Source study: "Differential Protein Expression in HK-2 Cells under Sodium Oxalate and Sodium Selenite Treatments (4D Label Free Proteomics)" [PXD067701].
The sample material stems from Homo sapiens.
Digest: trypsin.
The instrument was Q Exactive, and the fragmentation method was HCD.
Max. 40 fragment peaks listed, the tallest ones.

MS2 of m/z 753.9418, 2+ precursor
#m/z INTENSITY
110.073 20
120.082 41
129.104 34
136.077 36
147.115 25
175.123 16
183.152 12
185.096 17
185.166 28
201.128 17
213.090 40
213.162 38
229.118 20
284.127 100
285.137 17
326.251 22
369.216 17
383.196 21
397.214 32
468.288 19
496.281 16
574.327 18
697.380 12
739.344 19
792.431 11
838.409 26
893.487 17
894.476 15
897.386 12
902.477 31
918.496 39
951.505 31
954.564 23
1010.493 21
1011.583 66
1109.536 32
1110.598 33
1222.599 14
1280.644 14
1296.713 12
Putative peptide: LPDAVGPIVQLQEK
Certainty: more likely than not
Not ruled out: nothing close
Neutral mass: 1505.869 Da
Assigned peaks:
ion	m/z
y1-H2O	129.104
y1	147.115
a2	183.152
a4	369.216
b4	397.214
b5	496.281
y13 2+	697.380
y8	954.564
y9	1011.583
y12	1296.713